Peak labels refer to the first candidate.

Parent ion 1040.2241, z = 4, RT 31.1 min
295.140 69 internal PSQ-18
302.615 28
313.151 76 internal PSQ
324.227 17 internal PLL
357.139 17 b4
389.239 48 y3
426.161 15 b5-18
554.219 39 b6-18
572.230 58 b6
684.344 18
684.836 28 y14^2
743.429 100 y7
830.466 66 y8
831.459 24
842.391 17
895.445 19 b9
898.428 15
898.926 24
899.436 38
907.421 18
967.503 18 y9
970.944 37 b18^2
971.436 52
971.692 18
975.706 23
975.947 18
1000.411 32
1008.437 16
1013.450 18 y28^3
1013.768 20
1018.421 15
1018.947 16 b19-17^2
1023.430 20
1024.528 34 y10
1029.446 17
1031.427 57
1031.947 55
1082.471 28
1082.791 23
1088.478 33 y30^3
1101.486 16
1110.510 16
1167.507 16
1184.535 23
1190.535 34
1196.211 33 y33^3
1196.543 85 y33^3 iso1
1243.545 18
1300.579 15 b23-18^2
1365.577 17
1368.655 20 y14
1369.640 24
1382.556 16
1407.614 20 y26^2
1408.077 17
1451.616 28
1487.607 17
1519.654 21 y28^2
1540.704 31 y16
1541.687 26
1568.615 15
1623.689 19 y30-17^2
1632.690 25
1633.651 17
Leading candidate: SGDPSQPLLPQHSSLETQLFC[Carbamidomethyl]EQGDGGTEGHSPSGILEK and a calcium ion in place of two protons (+37.947 Da), position not fixed by the fragments, about even

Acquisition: enzyme=trypsin. The peptide ions were fragmented by HCD; the mass spectrometer was Q Exactive HF.